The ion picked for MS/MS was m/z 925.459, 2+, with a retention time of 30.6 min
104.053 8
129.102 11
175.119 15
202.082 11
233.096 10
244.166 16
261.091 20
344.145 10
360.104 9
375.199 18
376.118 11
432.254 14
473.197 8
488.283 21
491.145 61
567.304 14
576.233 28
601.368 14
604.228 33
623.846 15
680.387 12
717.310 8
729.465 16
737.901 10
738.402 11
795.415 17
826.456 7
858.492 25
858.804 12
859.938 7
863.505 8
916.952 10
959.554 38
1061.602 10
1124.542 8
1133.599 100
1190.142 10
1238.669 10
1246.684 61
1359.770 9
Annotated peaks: y9 (1133.599); y10 (1246.684); b4 (491.145); y8 (959.554); b5 (604.228); a5 (576.233); y4 (488.283); b2 (261.091); y3 (375.199); y13²⁺ (795.415); y6 (729.465); y1 (175.119); y10²⁺ (623.846); y5 (601.368); y9²⁺ (567.304); y11²⁺ (680.387); y12²⁺ iso1 (738.402); b3 (376.118); a2 (233.096); y12²⁺ (737.901); int. DDI (344.145); int. EDD (360.104); y11 (1359.770); imm(M) (104.053); b6 (717.310); y14²⁺ (859.938)
ID: MEDDIIC[Propionamide]TEKIIAER (90%)
PTMs: propionamide on C7
Theoretical neutral mass: 1848.8961 Da
Cleavages seen: 12 of 14
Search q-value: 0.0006
Protein's organism: Akkermansia muciniphila
Observed mass: 1848.903 Da

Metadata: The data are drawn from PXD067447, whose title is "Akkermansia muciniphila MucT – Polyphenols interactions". Sample species: Akkermansia muciniphila ATCC BAA-835. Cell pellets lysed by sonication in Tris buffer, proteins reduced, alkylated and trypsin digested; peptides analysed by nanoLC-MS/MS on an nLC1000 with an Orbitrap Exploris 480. Sample details: strain: MucT (ATCC BAA-835); material: cells; medium: basal medium; treatment: vehicle control; time: 12 h. Cleaved with trypsin. Instrument used: Orbitrap Exploris 480. Fragmentation used: HCD.